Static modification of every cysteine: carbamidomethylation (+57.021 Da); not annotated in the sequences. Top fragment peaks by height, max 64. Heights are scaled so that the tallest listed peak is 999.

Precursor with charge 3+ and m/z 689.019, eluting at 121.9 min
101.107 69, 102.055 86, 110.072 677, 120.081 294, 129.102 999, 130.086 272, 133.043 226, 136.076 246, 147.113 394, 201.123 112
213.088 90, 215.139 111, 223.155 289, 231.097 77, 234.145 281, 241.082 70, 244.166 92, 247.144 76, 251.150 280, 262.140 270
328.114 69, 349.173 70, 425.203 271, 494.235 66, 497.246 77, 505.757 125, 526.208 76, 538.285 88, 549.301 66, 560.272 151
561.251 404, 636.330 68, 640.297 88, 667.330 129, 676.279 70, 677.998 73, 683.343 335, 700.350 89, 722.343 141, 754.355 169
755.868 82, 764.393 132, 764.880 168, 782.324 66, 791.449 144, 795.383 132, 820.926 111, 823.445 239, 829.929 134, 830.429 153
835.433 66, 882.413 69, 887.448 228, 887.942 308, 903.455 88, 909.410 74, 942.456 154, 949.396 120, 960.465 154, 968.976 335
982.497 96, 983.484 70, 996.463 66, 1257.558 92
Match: KYDGRFKDIFQEIYDK
Probability correct: 0.99
Formula: C96H141N23O28
Calculated monoisotopic mass: 2064.0316 Da
Backbone bonds with an ion: 11 of 15
Taxon: Homo sapiens
Measured neutral mass: 2064.035 Da
Order taken from the database: G4-D8
Fragment ions: a1 (101.107) | immonium E (102.055) | immonium F (120.081) | y1-H2O (129.102) | y1-NH3 (130.086) | immonium Y (136.076) | y1 (147.113) | y2 (262.140) | y3 (425.203) | b8-NH3++ (497.246) | b8++ (505.757) | y4 (538.285) | y5 (667.330) | prec-NH3+++ (683.343) | b12-NH3++ (755.868) | y6 (795.383) | b13++ (820.926) | y13++ (829.929) | y13++ M+1 (830.429) | y14++ (887.448) | y14++ M+1 (887.942) | y7 (942.456) | y15-NH3++ (960.465) | y15++ (968.976)

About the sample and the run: Taxon: Homo sapiens. Conditions of this sample: method: Q Exactive, LC-MS/MS. Cleaved with trypsin. Ions fragmented via HCD.